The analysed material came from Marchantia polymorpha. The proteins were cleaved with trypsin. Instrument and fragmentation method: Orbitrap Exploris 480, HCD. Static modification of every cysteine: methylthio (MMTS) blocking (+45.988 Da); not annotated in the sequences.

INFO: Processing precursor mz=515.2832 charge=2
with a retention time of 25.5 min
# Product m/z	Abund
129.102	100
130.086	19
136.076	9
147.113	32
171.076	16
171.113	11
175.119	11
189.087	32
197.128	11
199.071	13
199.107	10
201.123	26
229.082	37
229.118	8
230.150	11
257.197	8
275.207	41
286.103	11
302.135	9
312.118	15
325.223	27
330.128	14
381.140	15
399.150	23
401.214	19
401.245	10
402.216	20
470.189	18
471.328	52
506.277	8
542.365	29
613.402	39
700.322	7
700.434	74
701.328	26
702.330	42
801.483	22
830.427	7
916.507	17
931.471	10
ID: [Acetyl]-ADTSAAPVKK, near certain
Elemental formula: C44H76N12O16 | Error: +1.6 ppm | Bond coverage: 8 of 9 | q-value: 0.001 | Protein: GDP-mannose 4,6-dehydratase (Mp_1g09600, A0AAF6ANB6) | Location: 2-11 | Species: Marchantia polymorpha | Precursor neutral mass: 1028.552 Da
Peaks accounted for: 147.113 = y1 | 275.207 = y2 | 471.328 = y4 | 542.365 = y5 | 613.402 = y6 | 700.434 = y7 | 801.483 = y8 | 401.245 = y8²⁺ | 916.507 = y9 | 229.082 = b2 | 330.128 = b3 | 129.102 = y1-H2O | 130.086 = y1-NH3 | 257.197 = y2-H2O | 312.118 = b3-H2O | 399.150 = b4-H2O | 470.189 = b5-H2O | 302.135 = a3 | 506.277 = precursor-H2O²⁺ | 171.076 = int. TS-H2O | 189.087 = int. TS | 197.128 = int. PV | 325.223 = int. PVK